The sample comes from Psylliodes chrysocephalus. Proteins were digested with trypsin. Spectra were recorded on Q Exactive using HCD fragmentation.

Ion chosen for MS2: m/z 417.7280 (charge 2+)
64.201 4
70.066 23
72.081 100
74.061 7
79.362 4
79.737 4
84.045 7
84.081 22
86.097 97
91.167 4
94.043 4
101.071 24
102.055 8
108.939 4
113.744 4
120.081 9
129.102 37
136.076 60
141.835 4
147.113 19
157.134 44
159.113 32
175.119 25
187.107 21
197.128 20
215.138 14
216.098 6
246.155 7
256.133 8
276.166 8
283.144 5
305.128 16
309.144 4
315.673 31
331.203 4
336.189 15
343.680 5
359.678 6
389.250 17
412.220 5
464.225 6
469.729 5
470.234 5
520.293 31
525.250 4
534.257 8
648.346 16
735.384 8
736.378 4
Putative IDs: {"VSQMITR": "99%"}
Modified residues: none
Chemical formula: C34H63N11O11S
Calculated monoisotopic mass: 833.4429 Da
Matched intensity: 57%
Backbone bonds with an ion: 6 of 6
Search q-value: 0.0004
Organism: Psylliodes chrysocephalus
Neutral mass: 833.441 Da
Assigned peaks: immonium V (72.081), immonium T (74.061), immonium Q-17 (84.045), immonium L/I (86.097), immonium Q (101.071), a2 (159.113), y1 (175.119), b2 (187.107), IT-18 internal (197.128), IT internal (215.138), SQ internal (216.098), y2 (276.166), y5-18^2 (315.673), y6-17^2 (359.678), y3 (389.250), y4 (520.293), y5 (648.346), y6 (735.384)